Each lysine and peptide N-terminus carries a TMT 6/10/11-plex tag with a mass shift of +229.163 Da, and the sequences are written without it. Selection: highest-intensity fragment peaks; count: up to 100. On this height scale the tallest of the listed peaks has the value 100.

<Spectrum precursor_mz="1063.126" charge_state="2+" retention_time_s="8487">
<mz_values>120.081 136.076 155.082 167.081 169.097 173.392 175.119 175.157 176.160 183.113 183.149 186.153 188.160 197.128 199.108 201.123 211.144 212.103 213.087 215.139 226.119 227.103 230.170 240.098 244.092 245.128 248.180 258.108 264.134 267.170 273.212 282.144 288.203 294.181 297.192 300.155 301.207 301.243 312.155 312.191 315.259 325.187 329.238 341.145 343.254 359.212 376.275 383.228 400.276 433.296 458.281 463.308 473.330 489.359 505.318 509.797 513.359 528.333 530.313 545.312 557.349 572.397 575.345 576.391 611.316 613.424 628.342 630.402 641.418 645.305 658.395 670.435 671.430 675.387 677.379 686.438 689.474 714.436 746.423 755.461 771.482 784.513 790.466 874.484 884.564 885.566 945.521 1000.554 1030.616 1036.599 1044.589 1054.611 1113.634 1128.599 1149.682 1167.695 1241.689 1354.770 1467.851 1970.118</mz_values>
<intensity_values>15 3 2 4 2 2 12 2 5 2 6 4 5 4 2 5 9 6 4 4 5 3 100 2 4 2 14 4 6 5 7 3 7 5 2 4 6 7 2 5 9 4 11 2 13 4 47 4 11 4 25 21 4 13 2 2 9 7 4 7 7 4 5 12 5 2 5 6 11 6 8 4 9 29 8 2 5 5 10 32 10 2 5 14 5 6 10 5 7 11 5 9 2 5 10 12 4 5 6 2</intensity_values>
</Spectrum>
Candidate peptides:
1. LDSILLLSSVNLPGGELR [99%]
Calculated monoisotopic mass: 2124.2357 Da
Cleavages seen: 10 of 17
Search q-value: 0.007
Precursor neutral mass: 2124.237 Da
Assignments:
175.12  y1
230.17  whole tag
288.20  y2
315.26  a1
343.25  b1
458.28  b2
545.31  b3
611.32  y6-NH3
628.34  y6
630.40  a4
658.40  b4
771.48  b5
884.56  b6
1054.61  precursor-NH3++
1128.60  y11
1241.69  y12
1354.77  y13
1467.85  y14

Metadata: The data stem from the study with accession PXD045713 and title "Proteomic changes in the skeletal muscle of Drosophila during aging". Species sampled: Drosophila melanogaster. The protein sample was treated with trypsin for digestion. Fragmentation by HCD; spectra measured on Orbitrap Fusion.